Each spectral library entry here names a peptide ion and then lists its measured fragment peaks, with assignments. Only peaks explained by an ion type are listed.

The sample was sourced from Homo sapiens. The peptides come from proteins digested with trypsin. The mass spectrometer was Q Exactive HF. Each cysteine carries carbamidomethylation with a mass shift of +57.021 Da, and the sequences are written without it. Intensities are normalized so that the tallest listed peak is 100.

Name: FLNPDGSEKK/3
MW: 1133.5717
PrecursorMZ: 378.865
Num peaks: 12
120.0807 100 F immonium
129.1022 32 y1-H2O
147.1126 14 y1
233.1646 27 a2
261.1601 5 b2
275.2071 9 y2
375.1995 2 b3
486.1833 3 int. PDGSE
548.3054 14 y5
614.2776 3 int. PDGSEK
663.3302 10 y6
760.3849 32 y7
Match confidence: confident, 99%

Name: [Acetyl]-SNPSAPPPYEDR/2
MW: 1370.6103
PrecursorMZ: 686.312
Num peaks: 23
141.1027 8 int. AP-CO
157.0975 5 int. PS-CO
167.0822 13 int. PS-H2O
169.0983 4 int. AP
175.1189 14 y1
185.0918 5 int. PS
226.0819 15 b2-H2O
238.1197 16 int. PSA-H2O
244.0914 5 b2
256.1290 6 int. PSA
290.1469 7 y2
341.1450 8 b3
388.6819 18 y6²⁺
410.1674 25 b4-H2O
437.2077 19 y7²⁺
481.2060 4 b5-H2O
679.3052 15 y5
699.2984 7 int. PPPYED
776.3576 20 y6
873.4091 100 y7
944.4498 15 y8
1031.4785 12 y9
1128.5344 7 y10
Match confidence: confident, 99%

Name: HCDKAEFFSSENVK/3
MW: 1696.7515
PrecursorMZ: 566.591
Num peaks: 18
110.0712 99 H immonium
120.0807 100 F immonium
129.1024 54 y1-H2O
147.1125 39 y1
217.0804 7 int. SE
297.6271 13 b5-H2O²⁺
298.0964 11 b2
306.6315 9 b5²⁺
360.2250 9 y3
371.1531 13 b6²⁺
413.1218 8 b3
444.6855 11 b7²⁺
518.2214 10 b8²⁺
576.2996 16 y5
594.2423 10 b5-H2O
663.3295 49 y6
810.3974 32 y7
957.4735 9 y8
Match confidence: confident, 99%

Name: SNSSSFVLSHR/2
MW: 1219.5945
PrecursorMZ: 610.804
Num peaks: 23
110.0713 20 H immonium
120.0811 13 F immonium
174.0868 19 a2
175.1191 55 y1
201.1232 7 int. LS
202.0821 100 b2
207.1133 6 int. SF-CO
235.1083 8 int. SF
289.1153 23 b3
312.1789 16 y2
358.1366 12 b4-H2O
399.2091 66 y3
423.2349 12 y7²⁺
445.1666 5 b5-H2O
466.7516 9 y8²⁺
510.2663 8 y9²⁺
512.2948 91 y4
601.7982 5 prec-H2O²⁺
602.2945 11 prec-NH3²⁺
758.4307 69 y6
845.4634 94 y7
932.4934 72 y8
1019.5253 86 y9
Match confidence: confident, 99%

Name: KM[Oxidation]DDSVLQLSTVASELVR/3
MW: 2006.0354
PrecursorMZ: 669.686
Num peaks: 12
175.1186 84 y1
274.1866 16 y2
603.3490 56 y5
674.3864 100 y6
692.2899 99 b6
773.4484 78 y7
787.3770 20 b7-H2O
805.3777 47 b7
874.4907 52 y8
933.4390 63 b8
961.5256 74 y9
1074.6230 36 y10
Match confidence: confident, 99%

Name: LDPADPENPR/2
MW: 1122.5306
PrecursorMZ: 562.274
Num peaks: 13
175.1197 8 y1
201.1233 13 a2
229.1186 3 b2
272.1725 9 y2
284.1241 38 int. DPA
306.6615 4 y5²⁺
386.2123 6 y3
399.1509 4 int. DPAD
448.2162 33 y8²⁺
612.3104 100 y5
727.3293 31 y6
798.3738 31 y7
895.4319 17 y8
Match confidence: confident, 99%